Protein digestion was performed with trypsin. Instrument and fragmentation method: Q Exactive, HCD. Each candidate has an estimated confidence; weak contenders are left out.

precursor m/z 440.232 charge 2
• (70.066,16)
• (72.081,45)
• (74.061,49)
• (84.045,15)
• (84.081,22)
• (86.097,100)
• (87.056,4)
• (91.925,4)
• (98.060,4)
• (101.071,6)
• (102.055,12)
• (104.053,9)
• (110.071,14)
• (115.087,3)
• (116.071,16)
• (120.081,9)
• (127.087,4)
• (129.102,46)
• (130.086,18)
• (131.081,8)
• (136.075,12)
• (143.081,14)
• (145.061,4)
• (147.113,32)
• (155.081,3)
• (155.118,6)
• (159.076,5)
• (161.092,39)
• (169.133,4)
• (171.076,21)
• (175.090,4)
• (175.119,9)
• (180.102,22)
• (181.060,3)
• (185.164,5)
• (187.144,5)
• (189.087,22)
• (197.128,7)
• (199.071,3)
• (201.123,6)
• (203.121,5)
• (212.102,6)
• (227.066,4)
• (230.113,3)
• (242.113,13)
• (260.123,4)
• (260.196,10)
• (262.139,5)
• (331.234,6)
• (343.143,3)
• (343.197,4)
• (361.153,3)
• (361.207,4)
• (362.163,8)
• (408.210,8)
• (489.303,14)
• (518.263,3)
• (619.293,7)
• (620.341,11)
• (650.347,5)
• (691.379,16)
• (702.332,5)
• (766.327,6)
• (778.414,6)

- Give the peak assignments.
  147.113 y1+ | 260.196 y2+ | 331.234 y3+ | 489.303 y5+ | 620.341 y6+ | 691.379 y7+ | 778.414 y8+ | 189.087 b2+ | 260.123 b3+ | 129.102 y1-H2O+ | 130.086 y1-NH3+ | 171.076 b2-H2O+ | 242.113 b3-H2O+ | 74.061 a1+ | 161.092 a2+ | 131.081 int SA-CO | 159.076 int SA | 212.102 int GTA-H2O | 230.113 int GTA | 343.197 int GTAL | 361.153 int AMGT | 84.081 imm K-NH3 | 86.097 imm L/I | 104.053 imm M

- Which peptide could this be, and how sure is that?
  - TSAMGTALK: confident

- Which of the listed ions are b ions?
  b2 and b3.

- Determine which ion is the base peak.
  At m/z 86.097 the ion is imm L/I, which denotes the immonium ion of leucine or isoleucine.

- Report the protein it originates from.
  Fe-S oxidoreductase (COPRO5265_1239, B5Y9U8, Coprothermobacter proteolyticus), residues 5 to 13.